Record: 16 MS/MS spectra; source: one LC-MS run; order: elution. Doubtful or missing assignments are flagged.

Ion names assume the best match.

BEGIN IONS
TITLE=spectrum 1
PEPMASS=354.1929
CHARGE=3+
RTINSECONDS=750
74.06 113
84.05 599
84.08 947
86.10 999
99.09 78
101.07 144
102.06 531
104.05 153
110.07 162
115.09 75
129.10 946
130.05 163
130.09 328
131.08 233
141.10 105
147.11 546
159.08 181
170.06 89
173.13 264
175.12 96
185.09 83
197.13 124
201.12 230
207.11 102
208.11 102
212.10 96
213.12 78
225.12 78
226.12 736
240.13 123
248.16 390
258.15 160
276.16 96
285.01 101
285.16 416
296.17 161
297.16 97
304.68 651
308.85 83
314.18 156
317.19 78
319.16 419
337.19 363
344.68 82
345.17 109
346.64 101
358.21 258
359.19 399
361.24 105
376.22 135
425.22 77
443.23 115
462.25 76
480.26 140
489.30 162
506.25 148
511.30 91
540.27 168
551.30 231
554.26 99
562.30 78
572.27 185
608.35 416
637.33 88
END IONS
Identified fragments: 147.11: y1, 74.06: y1 2+, 248.16: y2, 376.22: y3, 489.30: y4, 314.18: b3, 443.23: b4, 572.27: b5, 129.10: y1-H2O, 130.09: y1-NH3, 358.21: y3-H2O, 359.19: y3-NH3, 226.12: b2-NH3, 296.17: b3-H2O, 297.16: b3-NH3, 425.22: b4-H2O, 554.26: b5-H2O, 84.05: immonium E-H2O, 84.08: immonium K-NH3, 86.10: immonium L/I, 101.07: immonium Q, 102.06: immonium E
Sequences that fit:
- KNAEELQTK: 0.99
Precursor error: +0.8 ppm
Explained intensity: 54%
Backbone bonds with an ion: 6 of 8
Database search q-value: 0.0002
From protein: Apolipoprotein A-IV (Apoa4, P06728)

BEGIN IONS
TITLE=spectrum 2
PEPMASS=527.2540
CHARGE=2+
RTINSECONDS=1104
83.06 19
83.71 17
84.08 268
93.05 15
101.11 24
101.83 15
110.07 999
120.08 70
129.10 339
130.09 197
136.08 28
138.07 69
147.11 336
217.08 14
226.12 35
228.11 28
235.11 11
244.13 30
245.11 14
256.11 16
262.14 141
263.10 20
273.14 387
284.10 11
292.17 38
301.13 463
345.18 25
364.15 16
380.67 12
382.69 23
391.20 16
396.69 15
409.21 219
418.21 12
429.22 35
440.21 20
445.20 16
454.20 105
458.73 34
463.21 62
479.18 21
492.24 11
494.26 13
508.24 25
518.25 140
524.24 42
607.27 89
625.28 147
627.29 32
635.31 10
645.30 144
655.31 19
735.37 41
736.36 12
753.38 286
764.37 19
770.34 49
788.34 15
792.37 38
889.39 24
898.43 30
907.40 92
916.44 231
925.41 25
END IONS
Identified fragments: 147.11: y1, 262.14: y2, 409.21: y3, 524.24: y4, 625.28: y5, 753.38: y6, 916.44: y7, 458.73: y7 2+, 301.13: b2, 429.22: b3, 645.30: b5, 792.37: b6, 396.69: b6 2+, 907.40: b7, 454.20: b7 2+, 129.10: y1-H2O, 130.09: y1-NH3, 244.13: y2-H2O, 245.11: y2-NH3, 391.20: y3-H2O, 607.27: y5-H2O, 735.37: y6-H2O, 898.43: y7-H2O, 627.29: b5-H2O, 889.39: b7-H2O, 445.20: b7-H2O 2+, 273.14: a2, 764.37: a6, 518.25: prec-H2O 2+, 217.08: internal-TD, 235.11: internal-DF-CO, 263.10: internal-DF, 292.17: internal-YK, 345.18: internal-KTD, 364.15: internal-TDF, 479.18: internal-TDFD, 492.24: internal-KTDF, 508.24: internal-YKTD, 84.08: immonium K-NH3, 101.11: immonium K, 110.07: immonium H, 120.08: immonium F, 136.08: immonium Y
Sequences that fit:
- HYKTDFDK: 0.99
Precursor error: +0.7 ppm
Explained intensity: 91%
Backbone bonds with an ion: 7 of 7
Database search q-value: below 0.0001
From protein: Isocitrate dehydrogenase [NADP], mitochondrial (Idh2, P54071)

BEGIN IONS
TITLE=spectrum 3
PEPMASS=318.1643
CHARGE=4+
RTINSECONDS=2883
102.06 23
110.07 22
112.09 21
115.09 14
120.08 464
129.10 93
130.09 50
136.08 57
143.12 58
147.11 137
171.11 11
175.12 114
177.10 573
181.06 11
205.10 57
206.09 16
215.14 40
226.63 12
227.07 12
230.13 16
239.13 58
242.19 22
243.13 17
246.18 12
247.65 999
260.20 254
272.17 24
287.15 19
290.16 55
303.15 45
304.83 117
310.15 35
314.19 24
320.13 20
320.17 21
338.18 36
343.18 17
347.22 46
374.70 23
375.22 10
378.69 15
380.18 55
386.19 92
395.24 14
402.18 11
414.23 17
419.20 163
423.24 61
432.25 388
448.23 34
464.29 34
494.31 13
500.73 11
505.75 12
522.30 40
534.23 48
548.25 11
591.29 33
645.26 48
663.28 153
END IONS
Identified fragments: 175.12: y1, 247.65: y3 2+, 304.83: y6 3+, 343.18: y7 3+, 386.19: y8 3+, 243.13: b2, 314.19: y2-NH3, 239.13: y3-NH3 2+, 374.70: y5-NH3 2+, 448.23: y6-NH3 2+, 505.75: y7-NH3 2+, 215.14: a2, 320.17: internal-YR, 419.20: internal-DFR, 534.23: internal-DFRD, 548.25: internal-EDFR, 102.06: immonium E, 112.09: immonium R-NH3, 120.08: immonium F, 136.08: immonium Y
Sequences that fit:
- LEDFRDYRR: 0.85
Precursor error: +1.5 ppm
Explained intensity: 48%
Backbone bonds with an ion: 5 of 8
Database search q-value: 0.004

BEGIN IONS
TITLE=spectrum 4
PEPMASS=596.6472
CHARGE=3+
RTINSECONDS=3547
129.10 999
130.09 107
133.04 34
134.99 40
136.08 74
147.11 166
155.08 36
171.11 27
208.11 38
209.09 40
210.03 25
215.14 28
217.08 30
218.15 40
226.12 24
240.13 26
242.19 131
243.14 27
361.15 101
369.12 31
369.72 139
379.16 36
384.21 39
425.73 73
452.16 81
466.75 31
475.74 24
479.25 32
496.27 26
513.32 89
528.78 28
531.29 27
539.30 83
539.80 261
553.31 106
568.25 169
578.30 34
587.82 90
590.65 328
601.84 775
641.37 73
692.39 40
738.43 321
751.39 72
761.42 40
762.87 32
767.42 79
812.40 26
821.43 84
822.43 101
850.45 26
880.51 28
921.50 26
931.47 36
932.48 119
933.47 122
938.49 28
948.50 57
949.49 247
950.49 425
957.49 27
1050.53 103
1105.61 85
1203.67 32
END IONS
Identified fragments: 147.11: y1, 767.42: y6, 384.21: y6 2+, 880.51: y7, 1105.61: y9, 553.31: y9 2+, 601.84: y10 2+, 226.12: b2, 129.10: y1-H2O, 130.09: y1-NH3, 496.27: y8-NH3 2+, 821.43: y14-H2O 2+, 208.11: b2-H2O, 209.09: b2-NH3, 369.12: b3-NH3, 762.87: b13-H2O 2+, 590.65: prec-H2O 3+, 133.04: immonium C(cam)
Sequences that fit:
- QPC(cam)TVPPQLHQQQVK: 0.90
Precursor error: +2.8 ppm
Explained intensity: 45%
Backbone bonds with an ion: 6 of 14
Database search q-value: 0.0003
From protein: Cornifin-A (Sprr1a, Q62266)

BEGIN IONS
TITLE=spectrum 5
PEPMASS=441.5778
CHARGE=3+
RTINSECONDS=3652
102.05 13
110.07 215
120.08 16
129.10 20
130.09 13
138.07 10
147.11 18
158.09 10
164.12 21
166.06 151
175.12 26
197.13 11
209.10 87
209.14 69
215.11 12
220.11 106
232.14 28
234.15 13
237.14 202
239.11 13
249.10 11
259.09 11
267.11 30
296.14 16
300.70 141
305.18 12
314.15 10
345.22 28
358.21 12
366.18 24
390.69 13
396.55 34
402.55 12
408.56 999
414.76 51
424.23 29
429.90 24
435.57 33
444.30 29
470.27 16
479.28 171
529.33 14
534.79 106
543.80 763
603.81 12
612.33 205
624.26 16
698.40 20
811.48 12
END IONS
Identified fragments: 175.12: y1, 232.14: y2, 345.22: y3, 444.30: y4, 300.70: y5 2+, 358.21: y6 2+, 414.76: y7 2+, 479.28: y8 2+, 543.80: y9 2+, 612.33: y10 2+, 408.56: y10 3+, 237.14: b2, 366.18: b3, 158.09: y1-NH3, 215.11: y2-NH3, 698.40: y6-NH3, 811.48: y7-NH3, 470.27: y8-H2O 2+, 534.79: y9-H2O 2+, 603.81: y10-NH3 2+, 209.14: a2, 435.57: prec-H2O 3+, 239.11: internal-HE-CO, 249.10: internal-HE-H2O, 259.09: internal-EE, 267.11: internal-HE, 102.05: immonium E, 110.07: immonium H
Sequences that fit:
- VHEEIDRVIGR: 0.50
- VHEELDRVIGR: 0.50
These differ only by I and L, which have the same mass.

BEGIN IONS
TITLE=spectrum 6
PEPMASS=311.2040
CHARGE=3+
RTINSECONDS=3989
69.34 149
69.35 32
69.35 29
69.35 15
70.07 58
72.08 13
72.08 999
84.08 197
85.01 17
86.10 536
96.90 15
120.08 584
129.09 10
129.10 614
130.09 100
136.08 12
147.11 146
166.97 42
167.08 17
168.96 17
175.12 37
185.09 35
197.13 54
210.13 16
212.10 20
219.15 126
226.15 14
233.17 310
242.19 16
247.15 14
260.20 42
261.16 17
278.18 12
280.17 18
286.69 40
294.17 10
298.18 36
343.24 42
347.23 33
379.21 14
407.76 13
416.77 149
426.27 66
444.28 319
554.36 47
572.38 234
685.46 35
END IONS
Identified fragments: 147.11: y1, 260.20: y2, 347.23: y3, 444.28: y4, 572.38: y5, 286.69: y5 2+, 685.46: y6, 343.24: y6 2+, 416.77: y7 2+, 247.15: b2, 129.10: y1-H2O, 130.09: y1-NH3, 242.19: y2-H2O, 426.27: y4-H2O, 554.36: y5-H2O, 278.18: y5-NH3 2+, 407.76: y7-H2O 2+, 219.15: a2, 167.08: internal-PS-H2O, 185.09: internal-PS, 226.15: internal-KP, 233.17: internal-FI-CO, 261.16: internal-FI, 280.17: internal-PSI-H2O, 298.18: internal-PSI, 70.07: immonium P, 72.08: immonium V, 84.08: immonium K-NH3, 86.10: immonium L/I, 120.08: immonium F
Sequences that fit:
- VFIKPSIK: 0.99
Precursor error: -0.1 ppm
Explained intensity: 91%
Backbone bonds with an ion: 7 of 7
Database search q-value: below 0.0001
From protein: Flavin-containing monooxygenase 1 (Fmo1, P50285)

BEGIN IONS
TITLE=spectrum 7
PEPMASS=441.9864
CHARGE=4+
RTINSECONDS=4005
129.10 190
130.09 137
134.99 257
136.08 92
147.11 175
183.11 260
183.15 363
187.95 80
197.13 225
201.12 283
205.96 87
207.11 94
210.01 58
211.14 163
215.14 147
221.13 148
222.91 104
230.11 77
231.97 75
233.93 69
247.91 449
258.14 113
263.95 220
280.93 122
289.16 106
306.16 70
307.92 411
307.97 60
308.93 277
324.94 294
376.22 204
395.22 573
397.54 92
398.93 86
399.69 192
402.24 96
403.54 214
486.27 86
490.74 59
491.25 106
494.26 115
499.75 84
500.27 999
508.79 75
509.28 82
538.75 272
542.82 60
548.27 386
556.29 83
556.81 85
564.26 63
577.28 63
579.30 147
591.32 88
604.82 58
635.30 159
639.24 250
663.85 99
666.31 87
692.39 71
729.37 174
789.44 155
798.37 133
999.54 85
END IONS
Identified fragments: 147.11: y1, 376.22: y3, 491.25: y4, 548.27: y5, 635.30: y6, 663.85: y12 2+, 509.28: b9 2+, 129.10: y1-H2O, 130.09: y1-NH3, 258.14: y2-NH3, 999.54: b9-H2O, 500.27: b9-H2O 2+, 201.12: a2
Sequences that fit:
- EVPIHRVADISGDTQK: 0.90
Precursor error: -0.1 ppm
Explained intensity: 28%
Backbone bonds with an ion: 7 of 15
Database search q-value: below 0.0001
From protein: Staphylococcal nuclease domain-containing protein 1 (Snd1, Q78PY7)

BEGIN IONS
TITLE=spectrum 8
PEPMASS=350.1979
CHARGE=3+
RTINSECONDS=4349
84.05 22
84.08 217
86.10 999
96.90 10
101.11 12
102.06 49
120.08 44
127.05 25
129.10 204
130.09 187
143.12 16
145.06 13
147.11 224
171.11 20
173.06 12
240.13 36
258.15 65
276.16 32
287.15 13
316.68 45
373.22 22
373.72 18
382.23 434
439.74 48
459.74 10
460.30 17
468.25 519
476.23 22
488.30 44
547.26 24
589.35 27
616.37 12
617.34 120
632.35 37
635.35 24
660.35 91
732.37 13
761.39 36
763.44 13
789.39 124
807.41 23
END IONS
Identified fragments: 147.11: y1, 276.16: y2, 616.37: y5, 763.44: y6, 382.23: y6 2+, 439.74: y7 2+, 468.25: y8 2+, 171.11: b2, 660.35: b6, 129.10: y1-H2O, 130.09: y1-NH3, 373.22: y6-H2O 2+, 143.12: a2, 258.15: a3, 632.35: a6, 145.06: internal-GD-CO, 173.06: internal-GD, 476.23: internal-GDFR, 488.30: internal-FRAL, 84.05: immonium E-H2O, 84.08: immonium K-NH3, 86.10: immonium L/I, 101.11: immonium K, 102.06: immonium E, 120.08: immonium F
Sequences that fit:
- IGDFRALEK: 0.99
Precursor error: +0.5 ppm
Explained intensity: 86%
Backbone bonds with an ion: 7 of 8
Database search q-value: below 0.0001
From protein: Apoptosis-inducing factor 1, mitochondrial (Aifm1, Q9Z0X1)

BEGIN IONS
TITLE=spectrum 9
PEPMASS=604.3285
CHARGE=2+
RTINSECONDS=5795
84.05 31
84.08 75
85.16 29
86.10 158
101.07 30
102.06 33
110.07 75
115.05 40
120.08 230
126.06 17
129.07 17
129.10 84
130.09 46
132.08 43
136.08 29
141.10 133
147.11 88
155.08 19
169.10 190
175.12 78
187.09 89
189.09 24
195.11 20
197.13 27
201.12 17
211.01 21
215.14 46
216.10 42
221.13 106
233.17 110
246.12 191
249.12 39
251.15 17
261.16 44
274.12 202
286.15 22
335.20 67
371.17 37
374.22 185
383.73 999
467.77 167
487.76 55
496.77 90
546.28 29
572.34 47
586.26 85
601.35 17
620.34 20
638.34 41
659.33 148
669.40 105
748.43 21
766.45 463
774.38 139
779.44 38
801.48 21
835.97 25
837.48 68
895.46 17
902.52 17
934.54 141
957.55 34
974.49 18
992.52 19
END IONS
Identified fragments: 147.11: y1, 572.34: y6, 669.40: y7, 335.20: y7 2+, 766.45: y8, 383.73: y8 2+, 837.48: y9, 934.54: y10, 467.77: y10 2+, 274.12: b2, 371.17: b3, 129.10: y1-H2O, 130.09: y1-NH3, 201.12: y2-NH3, 246.12: a2, 141.10: internal-PA-CO, 169.10: internal-PA, 195.11: internal-PP, 197.13: internal-PV, 84.08: immonium K-NH3
Sequences that fit:
- SWPAPPPVSAAK: 0.99
Precursor error: +2.3 ppm
Explained intensity: 57%
Backbone bonds with an ion: 6 of 11
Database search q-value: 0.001
From protein: C2 domain-containing protein 2 (C2cd2, E9Q3C1)

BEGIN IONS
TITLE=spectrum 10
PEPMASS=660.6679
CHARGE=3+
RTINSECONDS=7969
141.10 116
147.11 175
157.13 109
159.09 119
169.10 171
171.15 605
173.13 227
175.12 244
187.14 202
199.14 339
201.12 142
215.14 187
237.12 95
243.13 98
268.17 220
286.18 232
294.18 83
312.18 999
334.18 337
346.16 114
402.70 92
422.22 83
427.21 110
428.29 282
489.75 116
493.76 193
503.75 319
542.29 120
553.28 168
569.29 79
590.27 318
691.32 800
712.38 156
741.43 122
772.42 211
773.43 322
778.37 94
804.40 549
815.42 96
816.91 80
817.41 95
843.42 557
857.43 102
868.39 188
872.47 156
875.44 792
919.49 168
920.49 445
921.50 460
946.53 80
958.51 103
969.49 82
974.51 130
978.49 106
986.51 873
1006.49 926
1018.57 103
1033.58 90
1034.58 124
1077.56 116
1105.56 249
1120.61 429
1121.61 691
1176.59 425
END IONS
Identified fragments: 175.12: y1, 312.18: y2, 427.21: y3, 590.27: y4, 691.32: y5, 346.16: y5 2+, 804.40: y6, 402.70: y6 2+, 875.44: y7, 974.51: y8, 569.29: y9 2+, 712.38: b6, 843.42: b7, 422.22: b7 2+, 1006.49: b8, 503.75: b8 2+, 1105.56: b9, 553.28: b9 2+, 1176.59: b10, 857.43: y7-H2O, 201.12: a2, 978.49: a8, 1077.56: a9, 187.14: internal-LT-CO, 215.14: internal-LT, 334.18: internal-YVA
Sequences that fit:
- VEVRPMMYVALTYDHR: 0.99
Precursor error: +3.1 ppm
Explained intensity: 50%
Backbone bonds with an ion: 10 of 15
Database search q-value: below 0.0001
From protein: Dihydrolipoyllysine-residue succinyltransferase component of 2-oxoglutarate dehydrogenase complex, mitochondrial (Dlst, Q9D2G2)
Likely also present: VVSLFSEQPLAK [z=2] - 147.11: y1, 199.14: b2, 286.18: b3, 428.29: y4, 772.42: y7, 919.49: y8

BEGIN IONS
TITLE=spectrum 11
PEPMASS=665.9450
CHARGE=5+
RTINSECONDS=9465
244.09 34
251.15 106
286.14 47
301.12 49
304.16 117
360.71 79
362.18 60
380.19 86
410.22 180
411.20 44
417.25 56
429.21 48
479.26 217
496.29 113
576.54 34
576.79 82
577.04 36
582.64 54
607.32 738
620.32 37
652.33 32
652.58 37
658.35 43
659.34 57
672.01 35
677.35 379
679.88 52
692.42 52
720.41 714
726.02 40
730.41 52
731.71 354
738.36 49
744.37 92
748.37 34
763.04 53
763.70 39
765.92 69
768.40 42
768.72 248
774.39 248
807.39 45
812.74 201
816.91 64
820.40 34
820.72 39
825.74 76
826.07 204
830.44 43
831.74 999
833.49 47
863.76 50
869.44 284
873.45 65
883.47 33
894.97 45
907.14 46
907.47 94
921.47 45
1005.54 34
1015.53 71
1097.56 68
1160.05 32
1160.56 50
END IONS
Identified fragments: 410.22: y6 2+, 748.37: y11 2+, 816.91: y12 2+, 873.45: y13 2+, 582.64: y13 3+, 658.35: y15 3+, 1015.53: y16 2+, 731.71: y17 3+, 774.39: y18 3+, 812.74: y19 3+, 831.74: y20 3+, 869.44: y21 3+, 907.14: y22 3+, 251.15: b2, 380.19: b3, 479.26: b4, 607.32: b5, 304.16: b5 2+, 720.41: b6, 360.71: b6 2+, 833.49: b7, 417.25: b7 2+, 1005.54: b9, 677.35: b12 2+, 921.47: y14-NH3 2+, 362.18: b3-H2O, 907.47: b16-NH3 2+, 244.09: internal-DQ, 286.14: internal-LGD, 301.12: internal-GDQ
Sequences that fit:
- HIEVQILGDQYGNILHLYERDC(cam)SIQRR: 0.99
Precursor error: +3.0 ppm
Explained intensity: 73%
Backbone bonds with an ion: 15 of 26
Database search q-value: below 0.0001

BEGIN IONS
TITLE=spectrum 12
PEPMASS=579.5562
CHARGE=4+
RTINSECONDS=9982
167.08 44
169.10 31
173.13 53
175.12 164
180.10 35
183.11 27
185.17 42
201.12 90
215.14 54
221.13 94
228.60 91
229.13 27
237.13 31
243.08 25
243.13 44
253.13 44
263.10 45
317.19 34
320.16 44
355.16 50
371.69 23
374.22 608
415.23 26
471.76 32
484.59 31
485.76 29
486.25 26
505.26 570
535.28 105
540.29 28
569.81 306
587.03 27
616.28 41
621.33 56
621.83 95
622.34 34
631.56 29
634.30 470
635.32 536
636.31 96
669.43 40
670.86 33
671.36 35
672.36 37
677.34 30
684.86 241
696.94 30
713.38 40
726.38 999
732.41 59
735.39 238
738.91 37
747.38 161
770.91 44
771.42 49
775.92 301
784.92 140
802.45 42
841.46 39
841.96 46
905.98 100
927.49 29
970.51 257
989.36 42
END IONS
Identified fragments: 175.12: y1, 317.19: y3, 374.22: y4, 505.26: y5, 253.13: y5 2+, 634.30: y6, 747.38: y7, 201.12: b2, 732.41: b6, 970.51: b8, 485.76: b8 2+, 569.81: b10 2+, 635.32: b11 2+, 684.86: b12 2+, 735.39: b13 2+, 784.92: b14 2+, 841.46: b15 2+, 905.98: b16 2+, 229.13: y2-NH3, 616.28: y6-H2O, 183.11: b2-H2O, 726.38: b13-H2O 2+, 775.92: b14-H2O 2+, 173.13: a2, 169.10: internal-PA, 215.14: internal-LE-CO, 243.13: internal-LE, 841.96: b15 2+ 13C
Sequences that fit:
- VTFRLDTHPAMVTVLEMGAAR: 0.99
Precursor error: +1.3 ppm
Explained intensity: 78%
Backbone bonds with an ion: 13 of 20
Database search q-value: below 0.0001
From protein: Heat shock protein 75 kDa, mitochondrial (Trap1, Q9CQN1)

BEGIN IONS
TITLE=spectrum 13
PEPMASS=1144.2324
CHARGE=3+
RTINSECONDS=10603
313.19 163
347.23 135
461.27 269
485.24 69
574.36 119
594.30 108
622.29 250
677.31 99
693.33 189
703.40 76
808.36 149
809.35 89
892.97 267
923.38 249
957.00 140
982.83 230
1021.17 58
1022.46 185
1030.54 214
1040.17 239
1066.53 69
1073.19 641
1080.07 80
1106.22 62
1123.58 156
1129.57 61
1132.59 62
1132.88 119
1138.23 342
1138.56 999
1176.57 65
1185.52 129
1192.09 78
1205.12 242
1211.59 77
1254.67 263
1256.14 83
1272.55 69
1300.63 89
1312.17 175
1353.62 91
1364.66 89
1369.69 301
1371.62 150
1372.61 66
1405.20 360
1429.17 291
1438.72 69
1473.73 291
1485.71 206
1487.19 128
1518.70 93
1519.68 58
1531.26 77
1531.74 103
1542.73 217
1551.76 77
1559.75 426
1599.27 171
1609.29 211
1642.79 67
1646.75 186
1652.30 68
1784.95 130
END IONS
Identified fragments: 347.23: y3, 461.27: y4, 574.36: y5, 703.40: y6, 1176.57: y11, 1784.95: y16, 892.97: y16 2+, 957.00: y18 2+, 1030.54: y19 2+, 1080.07: y20 2+, 1123.58: y21 2+, 1205.12: y22 2+, 1312.17: y24 2+, 1369.69: y25 2+, 1405.20: y26 2+, 1473.73: y27 2+, 1559.75: y29 2+, 1040.17: y29 3+, 1609.29: y30 2+, 1073.19: y30 3+, 1106.22: y31 3+, 313.19: b3, 485.24: b5, 622.29: b6, 693.33: b7, 808.36: b8, 923.38: b9, 1022.46: b10, 1185.52: b11, 1272.55: b12, 1371.62: b13, 1518.70: b14, 1646.75: b16, 1192.09: b23 2+, 1429.17: b27 2+, 1485.71: b28 2+, 1542.73: b29 2+, 1599.27: b30 2+, 1642.79: b31 2+, 1353.62: b13-H2O, 677.31: b13-H2O 2+, 594.30: a6, 1138.23: prec-H2O 3+, 1138.56: prec-NH3 3+
Sequences that fit:
- NVVGDHADDVYSVFGAPILREGASEEEINLSK: 0.99
Precursor error: +1.9 ppm
Explained intensity: 83%
Backbone bonds with an ion: 22 of 31
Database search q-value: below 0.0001
From protein: Carboxylesterase 1F (Ces1f, Q91WU0)

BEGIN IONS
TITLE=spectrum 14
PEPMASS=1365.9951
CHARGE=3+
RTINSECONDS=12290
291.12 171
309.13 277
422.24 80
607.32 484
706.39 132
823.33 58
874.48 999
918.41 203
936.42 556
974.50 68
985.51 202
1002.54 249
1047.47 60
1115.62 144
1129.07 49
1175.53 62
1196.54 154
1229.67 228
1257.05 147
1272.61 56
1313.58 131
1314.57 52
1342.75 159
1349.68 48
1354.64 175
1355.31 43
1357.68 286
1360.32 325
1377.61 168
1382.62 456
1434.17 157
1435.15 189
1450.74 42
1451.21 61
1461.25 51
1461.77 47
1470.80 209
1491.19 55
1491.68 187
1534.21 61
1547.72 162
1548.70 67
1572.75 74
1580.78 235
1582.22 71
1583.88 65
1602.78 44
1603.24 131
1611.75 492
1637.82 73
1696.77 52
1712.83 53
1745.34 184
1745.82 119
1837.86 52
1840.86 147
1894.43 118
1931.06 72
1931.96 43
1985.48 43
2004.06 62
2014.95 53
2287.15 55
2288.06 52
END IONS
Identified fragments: 422.24: y3, 607.32: y5, 706.39: y6, 874.48: y8, 1002.54: y9, 1115.62: y10, 1229.67: y11, 1342.75: y12, 1470.80: y13, 1583.88: y14, 2004.06: y17, 1357.68: y23 2+, 1450.74: y24 2+, 1580.78: y26 2+, 1894.43: y32 2+, 309.13: b3, 823.33: b8, 936.42: b9, 1196.54: b11, 1382.62: b12, 1840.86: b16, 1175.53: b20 2+, 1257.05: b21 2+, 1313.58: b22 2+, 1377.61: b23 2+, 1434.17: b24 2+, 1491.19: b25 2+, 1547.72: b26 2+, 1611.75: b27 2+, 1745.34: b30 2+, 1837.86: b32 2+, 985.51: y9-NH3, 291.12: b3-H2O, 918.41: b9-H2O, 1603.24: b27-NH3 2+, 1360.32: prec-NH3 3+
Sequences that fit:
- HGNPNSESLPYWPVFDHDEQYLQLNIQPAVGQFQK: 0.99
Precursor error: +2.0 ppm
Explained intensity: 79%
Backbone bonds with an ion: 18 of 34
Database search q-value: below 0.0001
From protein: Carboxylic ester hydrolase (Ces2g, E9PV38)

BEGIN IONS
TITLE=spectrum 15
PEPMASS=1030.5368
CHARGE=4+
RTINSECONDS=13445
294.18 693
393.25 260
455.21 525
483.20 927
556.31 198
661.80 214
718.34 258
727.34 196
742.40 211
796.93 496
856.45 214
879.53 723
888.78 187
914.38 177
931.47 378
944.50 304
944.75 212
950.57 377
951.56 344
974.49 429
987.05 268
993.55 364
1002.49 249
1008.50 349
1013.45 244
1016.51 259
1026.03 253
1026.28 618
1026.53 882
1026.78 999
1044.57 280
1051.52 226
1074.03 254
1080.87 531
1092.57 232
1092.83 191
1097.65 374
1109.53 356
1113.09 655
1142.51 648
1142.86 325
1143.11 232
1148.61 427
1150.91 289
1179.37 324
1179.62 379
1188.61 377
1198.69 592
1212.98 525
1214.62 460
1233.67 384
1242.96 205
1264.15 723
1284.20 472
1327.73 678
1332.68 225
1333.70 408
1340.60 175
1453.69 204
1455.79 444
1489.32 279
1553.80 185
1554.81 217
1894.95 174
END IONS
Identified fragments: 294.18: y2, 393.25: y3, 556.31: y4, 879.53: y7, 950.57: y8, 1097.65: y9, 1198.69: y10, 1327.73: y11, 1455.79: y12, 796.93: y13 2+, 987.05: y17 2+, 1044.57: y18 2+, 1113.09: y19 2+, 742.40: y19 3+, 1148.61: y20 2+, 1233.67: y22 2+, 1284.20: y23 2+, 856.45: y23 3+, 1333.70: y24 2+, 1489.32: y27 2+, 1212.98: y33 3+, 483.20: b4, 914.38: b8, 1013.45: b9, 1142.51: b10, 1340.60: b12, 1453.69: b13, 727.34: b13 2+, 1894.95: b18, 1016.51: b19 2+, 1074.03: b20 2+, 1109.53: b21 2+, 1214.62: b23 2+, 1264.15: b24 2+, 1332.68: b25 2+, 888.78: b25 3+, 931.47: b26 3+, 974.49: b27 3+, 1080.87: b30 3+, 1150.91: b32 3+, 1188.61: b33 3+, 1242.96: b34 3+, 661.80: b12-H2O 2+, 718.34: b13-H2O 2+, 455.21: a4, 1026.03: prec-H2O 4+, 1026.28: prec-NH3 4+, 1026.53: prec-NH3 4+ 13C, 1026.78: prec-NH3 4+ 13C2
Sequences that fit:
- VMDHPGNYVEPTIVTGLAHDAPIVHQETFAPILYVFK: 0.99
Precursor error: +5.0 ppm
Explained intensity: 83%
Backbone bonds with an ion: 25 of 36
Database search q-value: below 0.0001
From protein: Alpha-aminoadipic semialdehyde dehydrogenase (Aldh7a1, Q9DBF1)

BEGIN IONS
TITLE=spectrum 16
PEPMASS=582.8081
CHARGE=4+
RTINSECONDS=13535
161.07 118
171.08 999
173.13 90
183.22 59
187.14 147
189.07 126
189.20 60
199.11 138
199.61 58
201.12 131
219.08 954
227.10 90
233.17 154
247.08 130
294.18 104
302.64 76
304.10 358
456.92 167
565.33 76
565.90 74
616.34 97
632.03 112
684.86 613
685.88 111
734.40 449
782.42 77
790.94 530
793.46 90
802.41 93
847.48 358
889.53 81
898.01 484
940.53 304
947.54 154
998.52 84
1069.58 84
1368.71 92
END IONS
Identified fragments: 616.34: y11 2+, 1368.71: y12, 684.86: y12 2+, 456.92: y12 3+, 734.40: y13 2+, 790.94: y14 2+, 847.48: y15 2+, 565.33: y15 3+, 898.01: y16 2+, 947.54: y17 2+, 632.03: y17 3+, 247.08: b2, 304.10: b3, 782.42: y14-NH3 2+, 219.08: a2, 161.07: internal-MG-CO, 173.13: internal-VT-CO, 189.07: internal-MG, 201.12: internal-VT
Sequences that fit:
- DMGMVTILVHNTASALRELEK: 0.90
Precursor error: +2.4 ppm
Explained intensity: 65%
Backbone bonds with an ion: 9 of 20
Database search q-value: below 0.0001
From protein: Bifunctional epoxide hydrolase 2 (Ephx2, P34914)

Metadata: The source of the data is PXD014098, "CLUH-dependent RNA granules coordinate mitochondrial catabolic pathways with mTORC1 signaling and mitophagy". The biological material was derived from Mus musculus. The sample: material: primary hepatocytes; genotype: liver-specific Cluh knockout. enzyme=trypsin. The instrument was Q Exactive, and the fragmentation method was HCD.